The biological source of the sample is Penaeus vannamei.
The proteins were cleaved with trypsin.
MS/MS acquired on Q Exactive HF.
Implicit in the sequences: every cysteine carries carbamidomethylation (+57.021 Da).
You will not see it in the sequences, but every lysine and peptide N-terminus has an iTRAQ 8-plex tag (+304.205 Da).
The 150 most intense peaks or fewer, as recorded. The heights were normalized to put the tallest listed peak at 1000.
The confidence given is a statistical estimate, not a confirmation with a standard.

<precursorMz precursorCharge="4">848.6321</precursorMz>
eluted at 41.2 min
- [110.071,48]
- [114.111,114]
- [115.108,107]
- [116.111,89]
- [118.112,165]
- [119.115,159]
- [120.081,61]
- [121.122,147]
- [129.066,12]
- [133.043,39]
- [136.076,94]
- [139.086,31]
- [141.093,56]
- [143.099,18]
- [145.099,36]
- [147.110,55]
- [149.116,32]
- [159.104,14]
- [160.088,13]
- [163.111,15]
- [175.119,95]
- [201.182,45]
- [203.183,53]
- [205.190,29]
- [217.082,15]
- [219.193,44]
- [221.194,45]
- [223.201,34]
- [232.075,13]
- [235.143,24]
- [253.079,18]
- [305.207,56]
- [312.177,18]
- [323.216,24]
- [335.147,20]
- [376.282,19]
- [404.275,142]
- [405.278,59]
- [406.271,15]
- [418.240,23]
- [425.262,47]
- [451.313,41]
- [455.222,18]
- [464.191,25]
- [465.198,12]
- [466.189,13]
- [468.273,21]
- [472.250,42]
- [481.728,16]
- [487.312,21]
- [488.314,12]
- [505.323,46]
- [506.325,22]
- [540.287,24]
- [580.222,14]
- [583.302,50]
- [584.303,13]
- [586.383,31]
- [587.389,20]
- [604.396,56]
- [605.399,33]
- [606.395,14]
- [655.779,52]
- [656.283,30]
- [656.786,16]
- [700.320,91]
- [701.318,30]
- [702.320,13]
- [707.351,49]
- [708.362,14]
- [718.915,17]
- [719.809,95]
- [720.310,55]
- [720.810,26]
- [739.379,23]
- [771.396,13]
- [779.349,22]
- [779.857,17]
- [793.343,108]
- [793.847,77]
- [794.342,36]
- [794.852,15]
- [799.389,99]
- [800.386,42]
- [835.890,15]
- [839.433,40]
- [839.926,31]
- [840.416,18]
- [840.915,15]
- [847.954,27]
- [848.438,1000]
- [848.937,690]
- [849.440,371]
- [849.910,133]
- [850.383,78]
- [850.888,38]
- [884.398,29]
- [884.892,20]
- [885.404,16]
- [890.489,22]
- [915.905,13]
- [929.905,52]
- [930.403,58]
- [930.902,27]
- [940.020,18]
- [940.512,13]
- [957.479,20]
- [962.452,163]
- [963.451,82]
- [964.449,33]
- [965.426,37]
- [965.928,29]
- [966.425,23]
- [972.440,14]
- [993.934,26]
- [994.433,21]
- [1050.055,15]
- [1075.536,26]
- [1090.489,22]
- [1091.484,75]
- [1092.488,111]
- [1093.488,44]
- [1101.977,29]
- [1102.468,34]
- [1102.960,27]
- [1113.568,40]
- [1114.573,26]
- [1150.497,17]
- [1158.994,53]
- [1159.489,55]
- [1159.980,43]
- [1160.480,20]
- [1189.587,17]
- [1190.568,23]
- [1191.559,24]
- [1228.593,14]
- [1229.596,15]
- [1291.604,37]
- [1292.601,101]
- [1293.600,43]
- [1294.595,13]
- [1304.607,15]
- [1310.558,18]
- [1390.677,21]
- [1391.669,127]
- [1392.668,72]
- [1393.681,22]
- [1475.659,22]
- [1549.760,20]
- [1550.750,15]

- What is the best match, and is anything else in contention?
  1. TGEDCRGDDQFLCAGTDNIYVCDLHR, 0.99

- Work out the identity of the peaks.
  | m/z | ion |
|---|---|
| 110.071 | Imm-H |
| 114.111 | reporter ion |
| 115.108 | reporter ion |
| 116.111 | reporter ion |
| 118.112 | reporter ion |
| 119.115 | reporter ion |
| 121.122 | reporter ion |
| 133.043 | Imm-C(cam) |
| 136.076 | Imm-Y |
| 175.119 | y(1) |
| 312.177 | y(2) |
| 425.262 | y(3) |
| 481.728 | y(7)²⁺ |
| 540.287 | y(4) |
| 655.779 | b(9)²⁺ |
| 656.283 | b(9)²⁺ iso1 |
| 656.786 | b(9)²⁺ iso2 |
| 700.320 | y(5) |
| 701.318 | y(5) iso1 |
| 702.320 | y(5) iso2 |
| 707.351 | b(4) |
| 719.809 | b(10)²⁺ |
| 720.310 | b(10)²⁺ iso1 |
| 720.810 | b(10)²⁺ iso2 |
| 793.343 | b(11)²⁺ |
| 793.847 | b(11)²⁺ iso1 |
| 794.342 | b(11)²⁺ iso2 |
| 799.389 | y(6) |
| 800.386 | y(6) iso1 |
| 929.905 | b(13)²⁺ |
| 930.403 | b(13)²⁺ iso1 |
| 930.902 | b(13)²⁺ iso2 |
| 962.452 | y(7) |
| 963.451 | y(7) iso1 |
| 964.449 | y(7) iso2 |
| 965.426 | b(14)²⁺ |
| 965.928 | b(14)²⁺ iso1 |
| 966.425 | b(14)²⁺ iso2 |
| 993.934 | b(15)²⁺ |
| 994.433 | b(15)²⁺ iso1 |
| 1075.536 | y(8) |
| 1090.489 | y(18)-NH3²⁺ |
| 1101.977 | b(17)²⁺ |
| 1158.994 | b(18)²⁺ |
| 1159.489 | b(18)²⁺ iso1 |
| 1189.587 | y(9) |
| 1304.607 | y(10) |
| 1310.558 | b(9) |
Likely also present: YDGVWAVEPAER, 2+, precursor 848.44. Ions: y(4) 472.250, b(2) 583.302, y(7) 771.396, y(8) 957.479, y(10) 1113.568, y(11) 1228.593